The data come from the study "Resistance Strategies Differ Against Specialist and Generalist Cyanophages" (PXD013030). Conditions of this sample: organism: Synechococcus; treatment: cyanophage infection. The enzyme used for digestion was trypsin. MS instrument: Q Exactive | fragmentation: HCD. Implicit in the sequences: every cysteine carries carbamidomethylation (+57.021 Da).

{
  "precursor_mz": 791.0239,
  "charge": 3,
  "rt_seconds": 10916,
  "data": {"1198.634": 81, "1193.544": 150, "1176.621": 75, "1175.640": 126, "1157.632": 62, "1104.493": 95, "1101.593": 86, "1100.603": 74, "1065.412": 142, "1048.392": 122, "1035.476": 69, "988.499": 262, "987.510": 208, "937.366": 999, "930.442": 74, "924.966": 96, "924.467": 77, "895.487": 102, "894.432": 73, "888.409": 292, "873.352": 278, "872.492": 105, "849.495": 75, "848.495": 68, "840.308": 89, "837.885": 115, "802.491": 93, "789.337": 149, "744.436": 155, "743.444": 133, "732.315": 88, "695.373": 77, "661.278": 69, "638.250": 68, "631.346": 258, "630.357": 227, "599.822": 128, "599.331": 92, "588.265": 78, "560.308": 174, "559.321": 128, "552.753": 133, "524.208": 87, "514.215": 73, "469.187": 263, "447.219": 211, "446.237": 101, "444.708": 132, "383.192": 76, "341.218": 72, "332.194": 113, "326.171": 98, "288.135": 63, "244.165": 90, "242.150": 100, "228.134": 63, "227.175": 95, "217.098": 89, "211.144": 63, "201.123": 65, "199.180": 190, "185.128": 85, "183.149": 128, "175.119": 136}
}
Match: PETGEFAGVFSAIQPSDSDM(ox)GGR, probability 99%
Calculated mass: 2370.0434 Da
Share of listed intensity explained: 35%
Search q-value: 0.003
Specificity: one end was not made by the enzyme
Order not shown by the fragments: P1-E5, S11-A12, S16-D17, S18-G22
Annotation:
m/z 175.119: y1
m/z 228.134: internal AGV
m/z 469.187: y9 2+
m/z 514.215: b5
m/z 524.208: y10-H2O 2+
m/z 638.250: y6
m/z 661.278: b6
m/z 732.315: b7
m/z 789.337: b8
m/z 840.308: y8
m/z 888.409: b9
m/z 937.366: y9
m/z 1035.476: b10
m/z 1048.392: y10-NH3
m/z 1065.412: y10
m/z 1104.493: b11-H2O
m/z 1193.544: b12